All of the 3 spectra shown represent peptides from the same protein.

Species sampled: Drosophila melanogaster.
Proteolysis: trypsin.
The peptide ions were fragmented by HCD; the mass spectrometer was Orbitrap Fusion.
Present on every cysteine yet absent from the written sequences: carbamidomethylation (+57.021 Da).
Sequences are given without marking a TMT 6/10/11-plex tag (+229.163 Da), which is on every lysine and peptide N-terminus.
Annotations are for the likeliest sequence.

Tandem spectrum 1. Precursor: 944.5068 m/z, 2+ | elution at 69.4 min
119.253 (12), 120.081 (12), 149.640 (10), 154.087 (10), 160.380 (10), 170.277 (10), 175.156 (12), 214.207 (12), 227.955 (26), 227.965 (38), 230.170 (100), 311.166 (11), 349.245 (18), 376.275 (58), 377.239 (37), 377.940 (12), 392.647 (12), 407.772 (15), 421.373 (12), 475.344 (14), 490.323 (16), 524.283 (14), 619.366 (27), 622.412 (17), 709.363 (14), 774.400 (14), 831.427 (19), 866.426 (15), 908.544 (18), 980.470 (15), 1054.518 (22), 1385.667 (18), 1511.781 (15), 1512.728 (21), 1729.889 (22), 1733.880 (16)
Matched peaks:
- y1+ +K, 376.28
- y2+ +V, 475.34
- y3+ +F, 622.41
- y6+ +GQT, 908.54
- y11+, 1511.78
- b1+ +F, 377.24
- b2+ +L, 490.32
- b3+ +E, 619.37
- b5+ +CS, 866.43
- b6+ +N, 980.47
- b11+, 1512.73
- a1+, 349.25
- immonium F, 120.08
- tag ion, 230.17
Suggested sequence: FLECSNGQTFVK
Reliability: confident

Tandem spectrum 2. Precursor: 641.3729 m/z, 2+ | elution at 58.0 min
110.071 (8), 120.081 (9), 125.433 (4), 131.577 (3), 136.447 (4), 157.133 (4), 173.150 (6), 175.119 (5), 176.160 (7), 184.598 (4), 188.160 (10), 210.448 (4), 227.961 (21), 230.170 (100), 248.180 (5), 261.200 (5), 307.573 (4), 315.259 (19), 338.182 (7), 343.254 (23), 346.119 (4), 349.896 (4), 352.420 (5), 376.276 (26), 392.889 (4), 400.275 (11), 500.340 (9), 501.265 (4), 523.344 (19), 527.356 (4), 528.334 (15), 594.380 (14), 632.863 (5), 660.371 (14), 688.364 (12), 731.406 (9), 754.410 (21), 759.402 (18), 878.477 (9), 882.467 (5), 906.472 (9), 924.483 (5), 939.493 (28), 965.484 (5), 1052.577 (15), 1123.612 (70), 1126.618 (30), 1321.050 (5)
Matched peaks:
- y1+ +K, 376.28
- y2+ +F, 523.34
- y3+ +A, 594.38
- y4+ +C, 754.41
- y5+ +Q, 882.47
- y6+ +G, 939.49
- b1+ +L, 343.25
- b2+ +G, 400.28
- b3+ +Q, 528.33
- b4+ +C, 688.36
- b5+ +A, 759.40
- b6+ +F, 906.47
- a1+, 315.26
- a3+, 500.34
- a4+, 660.37
- a5+, 731.41
- a6+, 878.48
- prec-NH3++, 632.86
- internal-GQC, 346.12
- immonium F, 120.08
- tag ion, 230.17
Suggested sequence: LGQCAFK
Reliability: confident

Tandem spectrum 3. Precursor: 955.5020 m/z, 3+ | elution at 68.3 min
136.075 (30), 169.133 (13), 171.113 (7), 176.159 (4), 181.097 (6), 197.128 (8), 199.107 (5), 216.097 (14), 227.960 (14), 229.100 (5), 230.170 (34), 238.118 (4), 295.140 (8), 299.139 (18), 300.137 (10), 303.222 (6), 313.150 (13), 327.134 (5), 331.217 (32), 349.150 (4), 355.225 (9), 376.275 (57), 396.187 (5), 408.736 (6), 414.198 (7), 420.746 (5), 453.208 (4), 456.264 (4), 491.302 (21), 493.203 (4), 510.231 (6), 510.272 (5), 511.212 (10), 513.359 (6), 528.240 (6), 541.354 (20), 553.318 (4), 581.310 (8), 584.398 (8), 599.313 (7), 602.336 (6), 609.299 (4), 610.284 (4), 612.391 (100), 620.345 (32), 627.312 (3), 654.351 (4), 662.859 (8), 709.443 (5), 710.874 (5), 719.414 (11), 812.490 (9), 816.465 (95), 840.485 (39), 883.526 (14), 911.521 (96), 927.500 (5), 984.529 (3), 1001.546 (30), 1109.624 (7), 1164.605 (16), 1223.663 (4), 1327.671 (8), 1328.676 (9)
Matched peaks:
- y1+ +K, 376.28
- y2+ +D, 491.30
- y3+ +E, 620.35
- y4+ +V, 719.41
- y5+ +P, 816.47
- y5++, 408.74
- y7+ +GQ, 1001.55
- y8+ +Y, 1164.61
- y9+ +Y, 1327.67
- b1+ +T, 331.22
- b3+ +PL, 541.35
- b4+ +A, 612.39
- b5+ +P, 709.44
- b6+ +M, 840.49
- b7+ +A, 911.52
- b9+ +PT, 1109.62
- b10+ +N, 1223.66
- y3-H2O+, 602.34
- y6-NH3+, 927.50
- a1+, 303.22
- a3+, 513.36
- a4+, 584.40
- a6+, 812.49
- a7+, 883.53
- internal-PV-CO, 169.13
- internal-PT-CO, 171.11
- internal-PT-H2O, 181.10
- internal-PV, 197.13
- internal-PT, 199.11
- internal-TN, 216.10
- internal-PM, 229.10
- internal-PTN-H2O, 295.14
- internal-YY-CO, 299.14
- internal-APM, 300.14
- internal-PTN, 313.15
- internal-YY, 327.13
- internal-YGQ, 349.15
- internal-PTNT, 414.20
- internal-PLAPM, 510.27
- internal-PTNTGG, 528.24
- internal-PLAPMA, 581.31
- immonium Y, 136.08
- tag ion, 230.17
- y9+ isotope, 1328.68
Suggested sequence: TPLAPMAPTNTGGVYYGQPVEDK
Reliability: confident

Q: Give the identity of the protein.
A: Tequila, isoform G (teq, Q9VSU2).